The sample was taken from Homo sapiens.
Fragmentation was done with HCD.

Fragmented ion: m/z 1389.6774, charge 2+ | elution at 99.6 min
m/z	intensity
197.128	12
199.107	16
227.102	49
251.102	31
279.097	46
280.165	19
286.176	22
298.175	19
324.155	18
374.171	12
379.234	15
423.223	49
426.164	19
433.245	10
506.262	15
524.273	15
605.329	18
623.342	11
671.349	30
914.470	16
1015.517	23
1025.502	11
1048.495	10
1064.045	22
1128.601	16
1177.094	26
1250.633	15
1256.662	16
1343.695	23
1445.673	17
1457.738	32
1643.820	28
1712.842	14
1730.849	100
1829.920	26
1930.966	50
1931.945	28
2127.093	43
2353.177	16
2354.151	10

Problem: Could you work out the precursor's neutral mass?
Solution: The value is 2777.340 Da, the product of (m/z − 1.00728) and 2.

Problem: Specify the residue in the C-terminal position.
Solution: V, that is, valine.

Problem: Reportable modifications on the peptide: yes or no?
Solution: No, none.

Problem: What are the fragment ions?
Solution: y3 (286.176); y4 (433.245); y6 (671.349); y9 (914.470); y10 (1015.517); y11 (1128.601); y13 (1256.662); y14 (1343.695); y15 (1457.738); y16 (1643.820); y17 (1730.849); y18 (1829.920); y19 (1930.966); y21 (2127.093); y21^2 (1064.045); y23 (2353.177); y23^2 (1177.094); y24^2 (1250.633); b2 (279.097); b3 (426.164); b9 (1048.495); y17-H2O (1712.842); a2 (251.102); internal PV (197.128); internal PE-CO (199.107); internal PE (227.102); internal PVT-H2O (280.165); internal PVT (298.175); internal PEP (324.155); internal FPE (374.171); internal PEPV (423.223); internal PEPVT (524.273); internal PEPVTV (623.342)

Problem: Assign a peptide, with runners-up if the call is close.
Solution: DYFPEPVTVSWNSGALTSGVHTFPAV
Probability: 0.99

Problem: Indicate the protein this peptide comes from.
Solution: Immunoglobulin gamma-1 heavy chain (P0DOX5), residues 150 to 175 (shared; other genes: 4).

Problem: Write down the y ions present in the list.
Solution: y3, y4, y6, y9, y10, y11, y13, y14, y15, y16, y17, y18, y19, y21, y23 and y24.